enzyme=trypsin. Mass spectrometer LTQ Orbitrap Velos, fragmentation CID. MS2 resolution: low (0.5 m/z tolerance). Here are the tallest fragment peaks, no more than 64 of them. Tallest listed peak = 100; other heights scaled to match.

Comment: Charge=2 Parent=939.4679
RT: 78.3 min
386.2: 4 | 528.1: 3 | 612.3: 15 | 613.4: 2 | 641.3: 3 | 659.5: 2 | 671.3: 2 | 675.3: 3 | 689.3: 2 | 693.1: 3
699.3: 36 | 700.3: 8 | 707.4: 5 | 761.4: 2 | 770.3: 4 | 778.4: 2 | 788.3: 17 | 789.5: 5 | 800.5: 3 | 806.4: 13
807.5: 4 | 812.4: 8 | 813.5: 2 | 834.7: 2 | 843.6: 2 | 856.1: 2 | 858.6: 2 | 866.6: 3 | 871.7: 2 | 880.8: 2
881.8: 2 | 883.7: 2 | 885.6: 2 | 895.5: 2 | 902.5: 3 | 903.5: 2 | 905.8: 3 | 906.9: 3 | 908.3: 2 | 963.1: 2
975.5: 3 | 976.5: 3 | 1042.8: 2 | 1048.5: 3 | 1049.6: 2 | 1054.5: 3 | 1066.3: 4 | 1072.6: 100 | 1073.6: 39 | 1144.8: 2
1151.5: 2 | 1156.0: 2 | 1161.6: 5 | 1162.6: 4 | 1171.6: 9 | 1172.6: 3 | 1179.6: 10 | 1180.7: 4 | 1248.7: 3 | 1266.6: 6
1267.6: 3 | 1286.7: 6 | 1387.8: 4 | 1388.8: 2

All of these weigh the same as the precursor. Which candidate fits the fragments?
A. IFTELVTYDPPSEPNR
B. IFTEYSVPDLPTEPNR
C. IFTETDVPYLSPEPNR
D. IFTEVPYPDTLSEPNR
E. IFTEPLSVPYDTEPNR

Answer: C (IFTETDVPYLSPEPNR).

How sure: secure, 99%
Labelled peaks: 386.2 is y3; 612.3 is y5; 613.4 is y5 iso1; 689.3 is b6-18; 699.3 is y6; 700.3 is y6 iso1; 707.4 is b6; 778.4 is a7; 788.3 is b7-18; 789.5 is b7-18 iso1; 806.4 is b7; 807.5 is b7 iso1; 812.4 is y7; 813.5 is y7 iso1; 885.6 is b8-18; 975.5 is y8; 1048.5 is b9-18; 1049.6 is b9-18 iso1; 1054.5 is y9-18; 1072.6 is y9; 1073.6 is y9 iso1; 1161.6 is b10-18; 1162.6 is b10-18 iso1; 1171.6 is y10; 1172.6 is y10 iso1; 1179.6 is b10; 1180.7 is b10 iso1; 1248.7 is b11-18; 1266.6 is b11; 1267.6 is b11 iso1; 1286.7 is y11; 1387.8 is y12; 1388.8 is y12 iso1